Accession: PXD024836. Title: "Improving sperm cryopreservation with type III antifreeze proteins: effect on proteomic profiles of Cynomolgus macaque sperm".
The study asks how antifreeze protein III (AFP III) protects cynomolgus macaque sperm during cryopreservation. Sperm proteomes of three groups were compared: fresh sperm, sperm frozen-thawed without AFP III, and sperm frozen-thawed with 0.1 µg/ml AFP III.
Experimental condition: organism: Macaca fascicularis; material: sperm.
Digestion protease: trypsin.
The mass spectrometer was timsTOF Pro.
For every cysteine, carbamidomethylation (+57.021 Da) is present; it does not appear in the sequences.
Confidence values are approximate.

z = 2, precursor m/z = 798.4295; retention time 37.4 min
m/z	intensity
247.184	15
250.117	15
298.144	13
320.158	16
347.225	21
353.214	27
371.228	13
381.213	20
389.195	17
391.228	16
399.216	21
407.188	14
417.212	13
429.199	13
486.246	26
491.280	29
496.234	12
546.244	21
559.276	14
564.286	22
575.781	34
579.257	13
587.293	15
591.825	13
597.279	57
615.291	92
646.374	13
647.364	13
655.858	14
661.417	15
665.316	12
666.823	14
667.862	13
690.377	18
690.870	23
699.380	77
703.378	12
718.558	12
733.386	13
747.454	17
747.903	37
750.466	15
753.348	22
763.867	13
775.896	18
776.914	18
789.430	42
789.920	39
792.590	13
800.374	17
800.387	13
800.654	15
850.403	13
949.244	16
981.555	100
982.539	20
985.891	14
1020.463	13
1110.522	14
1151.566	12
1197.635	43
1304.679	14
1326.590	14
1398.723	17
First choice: TPSLSEPHSTLVTVK
Assignment confidence: 99%
Alternatives: none close
Modified residues: none
Formula: C70H118N18O24
Cleavages seen: 9 of 14
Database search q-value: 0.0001
Peak annotations:
247.184	15	unassigned
250.117	15	unassigned
298.144	13	unassigned
320.158	16	unassigned
347.225	21	y3
353.214	27	unassigned
371.228	13	unassigned
381.213	20	b4-H2O
389.195	17	unassigned
391.228	16	unassigned
399.216	21	b4
407.188	14	unassigned
417.212	13	unassigned
429.199	13	unassigned
486.246	26	b5
491.280	29	y9++
496.234	12	unassigned
546.244	21	unassigned
559.276	14	unassigned
564.286	22	unassigned
575.781	34	b11++
579.257	13	unassigned
587.293	15	a6
591.825	13	unassigned
597.279	57	b6-H2O
615.291	92	b6
646.374	13	unassigned
647.364	13	unassigned
655.858	14	y12++
661.417	15	unassigned
665.316	12	unassigned
666.823	14	b13-H2O++
667.862	13	unassigned
690.377	18	y13-H2O++
690.870	23	y13-NH3++
699.380	77	y13++
703.378	12	unassigned
718.558	12	unassigned
733.386	13	unassigned
747.454	17	y7
747.903	37	y14++
750.466	15	unassigned
753.348	22	unassigned
763.867	13	unassigned
775.896	18	unassigned
776.914	18	unassigned
789.430	42	p-H2O++
789.920	39	p-NH3++
792.590	13	unassigned
800.374	17	unassigned
800.387	13	unassigned
800.654	15	unassigned
850.403	13	unassigned
949.244	16	unassigned
981.555	100	y9
982.539	20	unassigned
985.891	14	unassigned
1020.463	13	unassigned
1110.522	14	unassigned
1151.566	12	unassigned
1197.635	43	y11
1304.679	14	unassigned
1326.590	14	unassigned
1398.723	17	unassigned